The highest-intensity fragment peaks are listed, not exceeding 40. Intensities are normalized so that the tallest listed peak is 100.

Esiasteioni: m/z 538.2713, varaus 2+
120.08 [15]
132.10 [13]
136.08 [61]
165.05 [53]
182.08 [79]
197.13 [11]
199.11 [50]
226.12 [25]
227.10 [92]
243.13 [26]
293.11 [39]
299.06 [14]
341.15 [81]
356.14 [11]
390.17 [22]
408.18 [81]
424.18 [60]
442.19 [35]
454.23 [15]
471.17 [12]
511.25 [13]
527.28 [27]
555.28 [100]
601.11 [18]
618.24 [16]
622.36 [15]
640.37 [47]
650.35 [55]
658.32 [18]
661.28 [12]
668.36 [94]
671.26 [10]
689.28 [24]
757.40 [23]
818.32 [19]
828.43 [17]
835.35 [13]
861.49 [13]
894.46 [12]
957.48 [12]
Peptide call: IPQDTIPEY
Assignment confidence: secure, 99%
Runners-up: none
Formula: C49H74N10O17 | Theoretical neutral mass: 1074.5233 Da | Explained intensity: 68% | Source protein: Neurotrophin receptor-interacting factor homolog (ZNF274, Q96GC6) | Residues: 79-87 | Taxon: Homo sapiens
Marked peaks:
136.08: imm(Y)
182.08: y1
199.11: internal PE-CO
226.12: internal PQ
227.10: internal PE
293.11: y2-H2O
341.15: internal PQD
390.17: y3-H2O
408.18: y3
442.19: internal PQDT
454.23: b4
527.28: a5
555.28: b5
640.37: a6
650.35: b6-H2O
668.36: b6
894.46: b8

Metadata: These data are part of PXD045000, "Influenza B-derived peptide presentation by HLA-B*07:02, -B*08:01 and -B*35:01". The sample material stems from Homo sapiens. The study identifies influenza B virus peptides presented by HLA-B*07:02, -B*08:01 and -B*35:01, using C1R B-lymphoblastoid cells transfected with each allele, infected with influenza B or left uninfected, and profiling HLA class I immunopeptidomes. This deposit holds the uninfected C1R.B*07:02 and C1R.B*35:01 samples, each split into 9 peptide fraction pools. Recorded for this sample: strain: C1R.B*35:01; material: B-lymphoblastoid cells; genotype: transfected with HLA-B*35:01; treatment: uninfected; extract: HLA class I peptides immunopurified with W6/32 antibody; fraction: pool 5. Proteolytic digestion was not part of the sample preparation. Instrument = Q Exactive.